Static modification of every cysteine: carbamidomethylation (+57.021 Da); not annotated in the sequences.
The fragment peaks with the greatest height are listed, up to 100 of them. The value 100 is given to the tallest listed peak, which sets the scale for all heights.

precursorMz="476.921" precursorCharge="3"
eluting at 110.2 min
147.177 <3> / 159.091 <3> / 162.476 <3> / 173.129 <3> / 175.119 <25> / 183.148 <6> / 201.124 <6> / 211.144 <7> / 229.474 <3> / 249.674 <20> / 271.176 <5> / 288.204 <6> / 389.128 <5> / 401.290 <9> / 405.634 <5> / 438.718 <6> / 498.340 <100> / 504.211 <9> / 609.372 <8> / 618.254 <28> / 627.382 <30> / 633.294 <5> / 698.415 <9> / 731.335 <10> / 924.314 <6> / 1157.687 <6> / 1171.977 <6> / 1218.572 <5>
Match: NPYENLAEPLIR
How sure: 99%
Next best: -
Molecular formula: C64H101N17O20
Calculated monoisotopic mass: 1427.7409 Da
Intensity explained: 81%
Cleavages seen: 8 of 11
From protein: Uncharacterized protein (B9G79_12915, A0A1Z3NA96)
Stretches of unproven order: N1-E4
Assigned peaks: y(1) at 175.12 | y(2) at 288.20 | y(3) at 401.29 | y(4) at 498.34 | y(4)^2 at 249.67 | y(5) at 627.38 | y(6) at 698.42 | b(4) at 504.21 | b(5) at 618.25 | b(6) at 731.34 | y(2)-NH3 at 271.18 | y(5)-H2O at 609.37 | internal PL-CO at 183.15 | internal PL at 211.14

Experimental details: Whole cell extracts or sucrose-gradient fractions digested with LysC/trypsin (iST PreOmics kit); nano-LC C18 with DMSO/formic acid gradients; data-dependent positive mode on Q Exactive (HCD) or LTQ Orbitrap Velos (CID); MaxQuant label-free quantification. The sample: organism: Bdellovibrio bacteriovorus; material: cells; extract: whole cell extract; method: Q Exactive, HCD, 120 min gradient. The protease here was trypsin. Ion dissociation was performed by HCD.